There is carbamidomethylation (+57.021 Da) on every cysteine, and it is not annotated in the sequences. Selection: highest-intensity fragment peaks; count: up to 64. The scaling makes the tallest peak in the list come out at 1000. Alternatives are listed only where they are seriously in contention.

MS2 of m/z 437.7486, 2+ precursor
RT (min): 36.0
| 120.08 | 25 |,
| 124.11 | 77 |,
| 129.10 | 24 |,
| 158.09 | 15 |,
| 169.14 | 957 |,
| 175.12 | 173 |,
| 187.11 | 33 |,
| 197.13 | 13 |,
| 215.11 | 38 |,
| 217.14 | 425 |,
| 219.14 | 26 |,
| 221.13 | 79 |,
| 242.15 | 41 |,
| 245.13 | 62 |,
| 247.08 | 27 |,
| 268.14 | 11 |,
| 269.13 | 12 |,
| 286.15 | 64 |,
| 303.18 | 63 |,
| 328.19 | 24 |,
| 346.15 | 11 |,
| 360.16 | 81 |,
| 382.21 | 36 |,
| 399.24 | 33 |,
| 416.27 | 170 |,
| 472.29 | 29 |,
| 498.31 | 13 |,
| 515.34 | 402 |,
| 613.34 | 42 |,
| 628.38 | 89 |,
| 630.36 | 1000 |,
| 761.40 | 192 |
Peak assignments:
mz,ion
158.09,y1-17
175.12,y1
187.11,int. DV-28
215.11,int. DV
217.14,a2
242.15,int. LQ
245.13,b2
247.08,int. MD
286.15,y2-17
303.18,y2
328.19,int. DVL
346.15,int. MDV
360.16,b3
399.24,y3-17
416.27,y3
498.31,y4-17
515.34,y4
613.34,y5-17
630.36,y5
761.40,y6
Likeliest peptide: LMDVLQR [0.99]
Share of listed intensity explained: 68%
Cleavages seen: 6 of 6
Protein: Tripartite motif-containing protein 2 (TRIM2, Q9C040)
Residues: 86-92
Neutral mass: 873.483 Da
Residues the ladder does not order: none

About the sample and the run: The sample was taken from Homo sapiens. Fragmentation mode: HCD.